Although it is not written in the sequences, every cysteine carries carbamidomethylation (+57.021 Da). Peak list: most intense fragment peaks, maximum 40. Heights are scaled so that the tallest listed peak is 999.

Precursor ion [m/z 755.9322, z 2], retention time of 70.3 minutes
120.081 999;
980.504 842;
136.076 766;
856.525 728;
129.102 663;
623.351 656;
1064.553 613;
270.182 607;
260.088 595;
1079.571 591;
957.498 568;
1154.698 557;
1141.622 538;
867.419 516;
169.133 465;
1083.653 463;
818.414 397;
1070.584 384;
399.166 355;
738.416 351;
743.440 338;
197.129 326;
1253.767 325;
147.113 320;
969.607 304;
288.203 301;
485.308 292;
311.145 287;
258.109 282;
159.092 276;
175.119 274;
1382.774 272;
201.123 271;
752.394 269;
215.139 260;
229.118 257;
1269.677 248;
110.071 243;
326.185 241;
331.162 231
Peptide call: EQVANILLINDLR, 99%
Formula: C66H115N19O21 | Mass error: -1.1 ppm | Backbone bonds with an ion: 8 of 12 | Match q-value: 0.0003 | Residues the ladder does not order: E1-Q2, L8-D11
Identified fragments: y1 (175.119), b2 (258.109), y2 (288.203), y8^2 (485.308), y6 (743.440), y7 (856.525), y8 (969.607), y9 (1083.653), y10 (1154.698), y11 (1253.767)

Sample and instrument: Proteins were digested with trypsin. What were the spectra measured on? Orbitrap Exploris 480.